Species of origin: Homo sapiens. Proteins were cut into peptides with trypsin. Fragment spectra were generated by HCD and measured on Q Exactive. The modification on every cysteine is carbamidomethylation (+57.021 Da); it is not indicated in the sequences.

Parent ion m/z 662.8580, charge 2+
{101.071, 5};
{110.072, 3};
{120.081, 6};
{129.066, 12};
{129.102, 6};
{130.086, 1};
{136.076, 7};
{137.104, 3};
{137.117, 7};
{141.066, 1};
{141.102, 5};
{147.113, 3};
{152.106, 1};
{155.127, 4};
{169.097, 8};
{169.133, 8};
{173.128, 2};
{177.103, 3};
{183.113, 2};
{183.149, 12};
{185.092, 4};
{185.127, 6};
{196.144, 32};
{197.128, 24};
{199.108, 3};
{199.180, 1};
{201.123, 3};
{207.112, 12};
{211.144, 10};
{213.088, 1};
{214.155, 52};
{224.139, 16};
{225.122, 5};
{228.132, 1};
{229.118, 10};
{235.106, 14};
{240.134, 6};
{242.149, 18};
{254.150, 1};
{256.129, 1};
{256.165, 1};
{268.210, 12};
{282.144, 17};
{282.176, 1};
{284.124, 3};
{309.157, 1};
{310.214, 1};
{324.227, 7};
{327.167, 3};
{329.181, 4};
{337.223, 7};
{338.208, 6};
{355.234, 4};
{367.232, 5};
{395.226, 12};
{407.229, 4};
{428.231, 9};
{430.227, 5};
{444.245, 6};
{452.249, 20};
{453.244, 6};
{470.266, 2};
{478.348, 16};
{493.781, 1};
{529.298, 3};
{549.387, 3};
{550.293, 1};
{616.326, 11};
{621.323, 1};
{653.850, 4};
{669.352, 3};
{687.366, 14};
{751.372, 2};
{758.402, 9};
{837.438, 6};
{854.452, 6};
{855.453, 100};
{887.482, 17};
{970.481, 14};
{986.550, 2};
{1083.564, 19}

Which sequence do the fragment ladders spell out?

At charge 2+, a precursor m/z of 662.8580 gives a neutral mass of 1323.701 Da.

Starting from water plus a proton (19.018), the y series reads from the C-terminus:
y1 185.127: +166.109 = R(+10.01)
y3 329.181: +144.054 = a gap, perhaps G + S
y4 430.227: +101.046 = T
y5 529.298: +99.071 = V
y6 616.326: +87.028 = S
y7 687.366: +71.040 = A
y8 758.402: +71.036 = A
y9 855.453: +97.051 = P
y10 970.481: +115.028 = D
y11 1083.564: +113.083 = L/I
Interval from the last y ion to the full peptide (MH+): 241.14 = a gap, perhaps L/I + Q

Reading from the N-terminal end, the b series starts at a proton (1.007):
b2 242.149: +241.142 = a gap, perhaps L/I + Q
b3 355.234: +113.085 = L/I
b4 470.266: +115.032 = D

Partial sequence: [gap 241.142]LDPAASVT[gap 144.054]R[+10.0083]. Leu and Ile weigh the same, so both are written L.

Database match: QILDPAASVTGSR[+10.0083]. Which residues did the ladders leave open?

The gap of 241.142 is QI, calculated 241.143.
The gap of 144.054 is GS, calculated 144.053.
The peptide's calculated mass is 1323.702 Da.

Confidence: near certain, 99%
Peaks accounted for: y9 855.453, a2 214.155, b4-H2O 452.249, y11 1083.564, b2 242.149, b2-H2O 224.139, y10 970.481, y7 687.366, y6 616.326, int(LD) 229.118, y9++ 428.231, y8 758.402, int(PA) 169.097, b3-H2O 337.223, b3-NH3 338.208, y1 185.127, int(PAA) 240.134, y9-H2O 837.438, int(PA-CO) 141.102, y4 430.227, a1 101.071, b2-NH3 225.122, int(DP-CO) 185.092, b3 355.234, y3 329.181, prec-H2O++ 653.850, int(PAAS) 327.167, int(VT) 201.123, int(DPA) 284.124, y7-H2O 669.352, y5 529.298, int(VT-CO) 173.128, int(VT-H2O) 183.113, b4 470.266, int(DP) 213.088, b5-NH3 550.293, b6-NH3 621.323, y2-H2O 254.150